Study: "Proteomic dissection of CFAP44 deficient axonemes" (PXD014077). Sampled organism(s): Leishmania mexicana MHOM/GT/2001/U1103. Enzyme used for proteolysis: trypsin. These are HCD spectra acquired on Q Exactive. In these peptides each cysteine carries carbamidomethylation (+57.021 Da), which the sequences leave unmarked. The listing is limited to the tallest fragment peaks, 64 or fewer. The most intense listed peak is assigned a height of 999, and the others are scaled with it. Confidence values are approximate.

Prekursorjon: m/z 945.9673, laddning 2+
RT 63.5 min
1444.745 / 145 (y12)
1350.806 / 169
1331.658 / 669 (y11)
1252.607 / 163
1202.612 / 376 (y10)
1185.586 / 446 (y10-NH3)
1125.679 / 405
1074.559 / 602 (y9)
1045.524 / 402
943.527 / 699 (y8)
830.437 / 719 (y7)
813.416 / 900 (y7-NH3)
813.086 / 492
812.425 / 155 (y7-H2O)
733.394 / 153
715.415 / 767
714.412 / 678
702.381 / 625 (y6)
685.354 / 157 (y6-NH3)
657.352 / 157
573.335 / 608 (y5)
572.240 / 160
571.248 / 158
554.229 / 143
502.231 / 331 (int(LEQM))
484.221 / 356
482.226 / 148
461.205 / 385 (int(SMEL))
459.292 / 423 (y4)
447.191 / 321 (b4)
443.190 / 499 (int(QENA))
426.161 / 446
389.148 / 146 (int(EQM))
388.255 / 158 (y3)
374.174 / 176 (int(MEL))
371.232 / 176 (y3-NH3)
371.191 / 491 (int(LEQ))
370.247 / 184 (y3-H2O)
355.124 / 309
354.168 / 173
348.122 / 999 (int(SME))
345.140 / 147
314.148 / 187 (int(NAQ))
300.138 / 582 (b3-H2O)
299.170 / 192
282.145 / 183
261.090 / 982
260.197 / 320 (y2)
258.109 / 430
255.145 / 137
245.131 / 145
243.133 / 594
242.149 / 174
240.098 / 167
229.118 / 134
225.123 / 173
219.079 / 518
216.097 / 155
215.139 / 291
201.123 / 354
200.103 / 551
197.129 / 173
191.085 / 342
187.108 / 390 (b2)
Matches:
- VSMELEQMIQENAQLK: 0.99
Molecular formula: C79H135N21O28S2 | Mass error: -1.4 ppm | Backbone bonds with an ion: 12 of 15 | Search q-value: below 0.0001 | Protein match: Uncharacterized protein (LMXM_34_5220, E9B748) | Protein's organism: Leishmania mexicana | Neutral mass: 1889.920 Da | Order not fixed by the main ion series: V1-S2, M3-E4, L15-K16